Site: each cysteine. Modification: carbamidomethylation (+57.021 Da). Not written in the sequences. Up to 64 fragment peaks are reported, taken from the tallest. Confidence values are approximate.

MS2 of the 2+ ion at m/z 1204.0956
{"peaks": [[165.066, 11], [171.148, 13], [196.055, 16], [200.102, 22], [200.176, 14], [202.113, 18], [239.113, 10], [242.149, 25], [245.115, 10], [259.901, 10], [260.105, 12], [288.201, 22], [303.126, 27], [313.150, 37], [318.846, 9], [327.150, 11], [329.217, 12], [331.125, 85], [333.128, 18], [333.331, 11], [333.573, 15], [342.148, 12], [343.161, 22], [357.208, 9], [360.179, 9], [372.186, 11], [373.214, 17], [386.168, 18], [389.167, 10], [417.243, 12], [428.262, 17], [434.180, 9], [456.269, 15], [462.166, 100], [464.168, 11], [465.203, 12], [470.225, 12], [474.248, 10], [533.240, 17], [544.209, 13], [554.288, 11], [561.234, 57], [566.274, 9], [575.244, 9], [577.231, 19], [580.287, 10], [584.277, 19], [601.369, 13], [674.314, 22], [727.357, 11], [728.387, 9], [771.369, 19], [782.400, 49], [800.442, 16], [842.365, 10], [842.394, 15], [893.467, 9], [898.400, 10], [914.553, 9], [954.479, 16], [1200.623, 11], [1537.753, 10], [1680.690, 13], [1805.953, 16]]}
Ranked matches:
* SDQMVLPVPCLNVINGGSHAGNK	highly likely
Modifications: only the fixed ones
Elemental formula: C101H167N31O33S2
Theoretical neutral mass: 2406.1784 Da
Precursor error: -0.7 ppm
Share of listed intensity explained: 34%
Bond coverage: 8 of 22
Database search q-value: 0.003
Stretches of unproven order: S1-Q3, P9-V13, I14-N15, G16-K23
Peak annotations: 303.126 -> a3, 331.125 -> b3, 372.186 -> y4-NH3, 462.166 -> b4, 533.240 -> a5, 544.209 -> b5-NH3, 561.234 -> b5, 674.314 -> b6, 727.357 -> y8, 771.369 -> b7, 954.479 -> y10, 1537.753 -> y15

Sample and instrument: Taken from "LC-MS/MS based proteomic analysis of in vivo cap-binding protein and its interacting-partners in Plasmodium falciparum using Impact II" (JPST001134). Sample: Plasmodium falciparum 3D7. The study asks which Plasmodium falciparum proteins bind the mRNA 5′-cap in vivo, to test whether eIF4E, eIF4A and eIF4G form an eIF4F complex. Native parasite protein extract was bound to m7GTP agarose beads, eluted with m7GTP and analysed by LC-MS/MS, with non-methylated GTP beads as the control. Experimental condition: strain: 3D7. The proteins underwent trypsin digestion. Mass spectrometer: impact II.